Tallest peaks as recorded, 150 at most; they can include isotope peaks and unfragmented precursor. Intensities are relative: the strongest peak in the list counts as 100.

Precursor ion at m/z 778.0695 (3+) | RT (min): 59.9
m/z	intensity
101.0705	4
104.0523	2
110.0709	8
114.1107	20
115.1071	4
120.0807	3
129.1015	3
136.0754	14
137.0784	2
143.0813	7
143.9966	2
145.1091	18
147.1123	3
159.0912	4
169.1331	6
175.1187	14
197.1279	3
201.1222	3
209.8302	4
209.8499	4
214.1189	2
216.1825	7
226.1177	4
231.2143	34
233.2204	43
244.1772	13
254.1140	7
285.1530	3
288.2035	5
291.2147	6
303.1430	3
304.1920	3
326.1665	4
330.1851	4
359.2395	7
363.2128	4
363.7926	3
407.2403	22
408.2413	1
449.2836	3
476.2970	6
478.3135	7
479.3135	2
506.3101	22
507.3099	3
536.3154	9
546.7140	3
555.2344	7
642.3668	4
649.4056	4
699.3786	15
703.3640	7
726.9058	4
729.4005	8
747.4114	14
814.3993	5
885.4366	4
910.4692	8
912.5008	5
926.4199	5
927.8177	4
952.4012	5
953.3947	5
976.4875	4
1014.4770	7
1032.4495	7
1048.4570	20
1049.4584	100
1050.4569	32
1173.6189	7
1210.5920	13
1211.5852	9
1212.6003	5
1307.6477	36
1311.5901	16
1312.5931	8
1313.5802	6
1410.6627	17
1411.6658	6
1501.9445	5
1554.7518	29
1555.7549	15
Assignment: (+144.10)-AFLTTSYPPPVEADGAPDALR
Confidence: secure
Share of listed intensity explained: 28% | Cleavages seen: 12 of 20 | Neutral mass: 2331.187 Da
Annotated peaks:
mz,ion
114.1107,reporter ion
115.1071,reporter ion
120.0807,Imm-F
136.0754,Imm-Y
137.0784,Imm-Y isotope
145.1091,cleaved tag
175.1187,y1
226.1177,internal GAP
288.2035,y2
359.2395,y3
363.2128,b2
476.2970,b3
642.3668,y6
699.3786,y7
747.4114,b6-H2O
814.3993,y8
885.4366,y9
910.4692,b7-H2O
976.4875,y19-H2O++
1014.4770,y10
1210.5920,y12
1211.5852,y12 isotope
1307.6477,y13

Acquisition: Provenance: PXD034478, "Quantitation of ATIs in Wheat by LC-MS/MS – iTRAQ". The study's record names Triticum aestivum and Triticum turgidum subsp. durum. The sample: material: wholemeal flour (grain); extract: total extractable protein (50% 1-propanol, Tris-HCl, DTT), tryptic peptides; itraq mix: control cultivar (114, 116) and ATI-silenced line (115, 117). The proteins were cleaved with trypsin. Spectrometer: Q Exactive HF.